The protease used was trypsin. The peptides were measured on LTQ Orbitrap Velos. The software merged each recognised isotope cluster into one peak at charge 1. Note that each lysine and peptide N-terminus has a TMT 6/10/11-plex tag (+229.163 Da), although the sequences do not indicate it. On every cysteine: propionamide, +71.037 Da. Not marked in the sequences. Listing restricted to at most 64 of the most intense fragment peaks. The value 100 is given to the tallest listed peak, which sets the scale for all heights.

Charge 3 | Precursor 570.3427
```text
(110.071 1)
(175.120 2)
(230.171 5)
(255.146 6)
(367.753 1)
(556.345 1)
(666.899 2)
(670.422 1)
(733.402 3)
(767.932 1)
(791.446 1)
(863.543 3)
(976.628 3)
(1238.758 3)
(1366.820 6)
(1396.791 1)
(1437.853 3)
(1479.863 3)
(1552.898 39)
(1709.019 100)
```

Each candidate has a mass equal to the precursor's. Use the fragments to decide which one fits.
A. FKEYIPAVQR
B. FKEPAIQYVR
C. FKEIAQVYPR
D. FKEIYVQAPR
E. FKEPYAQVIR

FKEIYVQAPR, candidate D. Count of matched b and y ions: 4 for A, 4 for B, 7 for C, 9 for D and 4 for E.

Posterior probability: 99%
Ions assigned:
- 175.120: y1
- 733.402: y6
- 666.899: y9^2
- 367.753: b2^2
- 863.543: b3
- 976.628: b4
- 1238.758: b6
- 1366.820: b7
- 1437.853: b8
- 255.146: y2-NH3
- 1709.019: p
- 230.171: cleaved tag